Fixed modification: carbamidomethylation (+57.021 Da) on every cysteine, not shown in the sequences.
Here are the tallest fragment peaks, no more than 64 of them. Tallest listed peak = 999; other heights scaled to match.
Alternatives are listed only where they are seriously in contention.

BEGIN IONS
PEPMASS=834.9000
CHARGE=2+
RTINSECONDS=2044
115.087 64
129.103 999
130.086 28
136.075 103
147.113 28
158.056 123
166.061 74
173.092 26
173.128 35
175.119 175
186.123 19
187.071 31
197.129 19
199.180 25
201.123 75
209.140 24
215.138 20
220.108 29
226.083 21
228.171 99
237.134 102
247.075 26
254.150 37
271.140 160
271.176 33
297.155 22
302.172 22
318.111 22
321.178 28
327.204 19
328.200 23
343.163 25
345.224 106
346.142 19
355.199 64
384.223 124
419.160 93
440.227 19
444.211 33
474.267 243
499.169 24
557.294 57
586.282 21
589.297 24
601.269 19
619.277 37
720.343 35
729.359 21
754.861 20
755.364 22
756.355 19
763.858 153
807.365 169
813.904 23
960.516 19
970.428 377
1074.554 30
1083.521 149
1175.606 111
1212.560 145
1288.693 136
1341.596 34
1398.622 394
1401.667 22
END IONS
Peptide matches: {"[Carbamyl]-VKGEEIYSMDEGIR": "99%"}
Chemical formula: C70H113N19O26S
Explained intensity: 46%
Bonds covered: 12 of 13
From protein: Importin-9 (IPO9, Q96P70)
Precursor neutral mass: 1667.785 Da
Order not fixed by the main ion series: G12-I13
Peak labels: {"115.087": "a1+", "136.075": "Y immonium", "175.119": "y1+", "186.123": "int. KG", "187.071": "int. GE", "247.075": "int. MD", "254.150": "b2-NH3+", "271.176": "b2+", "328.200": "b3+", "345.224": "y3+", "444.211": "int. KGEE", "474.267": "y4+", "586.282": "b5+", "589.297": "y5+", "720.343": "y6+", "754.861": "y13-H2O++", "755.364": "y13-H2O++ M+1", "763.858": "y13++", "807.365": "y7+", "970.428": "y8+", "1083.521": "y9+", "1212.560": "y10+", "1341.596": "y11+", "1398.622": "y12+"}

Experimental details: Sample species: Homo sapiens. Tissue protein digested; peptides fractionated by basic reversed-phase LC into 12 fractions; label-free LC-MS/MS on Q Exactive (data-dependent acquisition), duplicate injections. Cleaved with trypsin. The data were collected using HCD fragmentation.